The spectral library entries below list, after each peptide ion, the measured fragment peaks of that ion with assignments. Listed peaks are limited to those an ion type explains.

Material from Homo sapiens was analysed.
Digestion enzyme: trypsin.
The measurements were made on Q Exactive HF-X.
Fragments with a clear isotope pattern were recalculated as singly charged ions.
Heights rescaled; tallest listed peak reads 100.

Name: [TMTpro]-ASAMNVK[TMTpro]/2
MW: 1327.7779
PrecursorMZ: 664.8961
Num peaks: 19
305.214 50 whole tag
348.257 30 a1
376.252 66 b1
435.289 7 a2
451.320 100 y1
463.284 47 b2
506.327 14 a3
516.311 6 b3-H2O
534.321 63 b3
550.389 38 y2
656.384 8 p-NH3^2
751.409 14 a5
779.405 97 b5
795.472 31 y4
850.480 13 a6
866.510 13 y5
878.473 51 b6
953.542 29 y6
1328.787 85 p
Match confidence: 95%